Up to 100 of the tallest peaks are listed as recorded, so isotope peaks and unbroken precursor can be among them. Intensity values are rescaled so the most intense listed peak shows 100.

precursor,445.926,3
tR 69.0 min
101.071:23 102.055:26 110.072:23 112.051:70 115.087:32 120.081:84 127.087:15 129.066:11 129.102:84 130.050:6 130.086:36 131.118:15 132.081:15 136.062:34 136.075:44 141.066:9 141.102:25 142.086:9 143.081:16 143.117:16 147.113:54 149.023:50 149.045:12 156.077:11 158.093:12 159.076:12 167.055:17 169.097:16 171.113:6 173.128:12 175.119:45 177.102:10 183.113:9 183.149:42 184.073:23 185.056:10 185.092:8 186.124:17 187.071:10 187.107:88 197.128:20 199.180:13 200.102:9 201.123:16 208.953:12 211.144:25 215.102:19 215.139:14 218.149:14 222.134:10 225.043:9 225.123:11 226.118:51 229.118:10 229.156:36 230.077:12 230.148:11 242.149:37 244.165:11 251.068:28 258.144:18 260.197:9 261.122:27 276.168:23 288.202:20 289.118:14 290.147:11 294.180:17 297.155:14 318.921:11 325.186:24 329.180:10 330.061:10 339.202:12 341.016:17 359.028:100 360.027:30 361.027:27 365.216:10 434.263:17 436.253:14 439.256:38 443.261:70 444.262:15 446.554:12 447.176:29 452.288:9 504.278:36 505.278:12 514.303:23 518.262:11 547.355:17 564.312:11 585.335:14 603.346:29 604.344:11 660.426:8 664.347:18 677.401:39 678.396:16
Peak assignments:
y1 +K: 147.113
y2 +A: 218.149
y4 +PQ: 443.261
y4^2: 222.134
y5 +A: 514.303
y6 +A: 585.335
b2 +LQ: 242.149
b3 +P: 339.202
b4 +I: 452.288
y1-H2O: 129.102
y1-NH3: 130.086
y2-NH3: 201.123
y3-NH3: 329.180
b2-NH3: 225.123
b5-H2O: 547.355
Q immonium: 101.071
y4 13C: 444.262
Candidate peptides:
1. LQPILDAAAPQAK - secure, 99%
Modifications: none; Share of listed intensity explained: 20%; Backbone bonds with an ion: 8 of 12; Protein: SCP2 domain-containing protein (D9Q98_006258, A0A9D4TXB2); Organism: Chlorella vulgaris

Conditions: organism=Chlorella vulgaris. Sample details: material: whole cells; treatment: spark discharge; extract: pellet; time: directly processed. The protease used was trypsin. Acquisition: HCD on Q Exactive.